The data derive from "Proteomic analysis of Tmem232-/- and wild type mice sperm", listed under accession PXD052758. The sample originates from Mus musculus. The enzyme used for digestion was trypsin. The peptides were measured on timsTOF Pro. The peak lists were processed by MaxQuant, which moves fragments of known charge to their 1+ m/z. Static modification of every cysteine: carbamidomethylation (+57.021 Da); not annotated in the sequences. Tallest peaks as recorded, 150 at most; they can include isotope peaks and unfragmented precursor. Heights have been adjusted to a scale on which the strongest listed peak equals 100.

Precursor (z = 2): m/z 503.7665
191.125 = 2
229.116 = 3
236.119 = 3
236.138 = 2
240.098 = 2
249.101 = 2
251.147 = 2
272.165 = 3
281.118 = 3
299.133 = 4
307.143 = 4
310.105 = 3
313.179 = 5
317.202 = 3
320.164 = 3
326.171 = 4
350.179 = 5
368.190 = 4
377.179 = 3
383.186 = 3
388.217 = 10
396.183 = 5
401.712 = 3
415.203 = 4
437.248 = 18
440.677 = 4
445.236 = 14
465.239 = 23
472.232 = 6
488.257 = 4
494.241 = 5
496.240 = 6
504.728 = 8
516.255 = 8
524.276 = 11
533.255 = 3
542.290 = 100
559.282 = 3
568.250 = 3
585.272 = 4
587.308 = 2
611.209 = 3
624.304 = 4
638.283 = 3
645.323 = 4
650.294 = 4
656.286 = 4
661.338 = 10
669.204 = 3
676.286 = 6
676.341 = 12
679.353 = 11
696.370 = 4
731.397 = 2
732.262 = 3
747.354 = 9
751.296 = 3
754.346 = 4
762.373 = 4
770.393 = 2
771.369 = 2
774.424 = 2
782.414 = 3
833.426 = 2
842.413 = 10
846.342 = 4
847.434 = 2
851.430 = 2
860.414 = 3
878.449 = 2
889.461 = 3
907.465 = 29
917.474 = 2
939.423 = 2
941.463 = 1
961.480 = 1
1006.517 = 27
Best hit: VDLHPGGPSK
Estimated confidence: secure, 99%
Modified residues: none
Precursor mass error: -5.9 ppm
Explained intensity: 54%
Bonds covered: 7 of 9
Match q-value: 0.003
Measured neutral mass: 1005.518 Da
Ion assignments:
y6: 542.29
y9: 907.47
b4: 465.24
a4: 437.25
y5: 445.24
b7: 676.34
y7: 679.35
y6-H2O: 524.28
b9-H2O: 842.41
y7-H2O: 661.34
y4: 388.22
internal-PGGPS: 396.18
internal-GGPS: 299.13
internal-DL: 229.12
b9: 860.41
y9-H2O: 889.46
internal-LH: 251.15
y8-H2O: 774.42